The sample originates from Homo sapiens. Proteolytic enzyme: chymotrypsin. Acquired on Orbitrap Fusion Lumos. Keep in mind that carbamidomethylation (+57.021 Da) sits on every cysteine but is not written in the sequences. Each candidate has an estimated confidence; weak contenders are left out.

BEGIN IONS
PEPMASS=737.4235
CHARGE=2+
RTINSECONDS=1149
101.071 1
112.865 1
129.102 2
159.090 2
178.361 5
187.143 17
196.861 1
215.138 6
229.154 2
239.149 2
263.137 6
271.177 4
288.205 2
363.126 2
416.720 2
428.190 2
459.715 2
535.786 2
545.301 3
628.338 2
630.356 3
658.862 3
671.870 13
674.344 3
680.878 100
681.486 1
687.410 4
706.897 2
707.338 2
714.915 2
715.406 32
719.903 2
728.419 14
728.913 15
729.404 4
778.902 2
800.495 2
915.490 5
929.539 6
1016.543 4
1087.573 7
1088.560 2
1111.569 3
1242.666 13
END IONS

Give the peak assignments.
ion	m/z
y2+	288.205
y6+	687.410
y7+	800.495
y8+	929.539
y11++	630.356
b2+	215.138
b5+	545.301
b6+	674.344
b8+	915.490
b9+	1016.543
b10+	1087.573
b12++	671.870
y2-NH3+	271.177
y11-NH3+	1242.666
a2+	187.143
parent-H2O++	728.419
parent-NH3++	728.913
immonium Q	101.071

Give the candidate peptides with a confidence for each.
TISSREIQTAVRL
Match probability: 0.99

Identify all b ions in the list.
b2, b5, b6, b8, b9, b10 and b12.

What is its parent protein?
Histone H2B type 1-A (H2BC1, Q96A08), residues 90 to 102.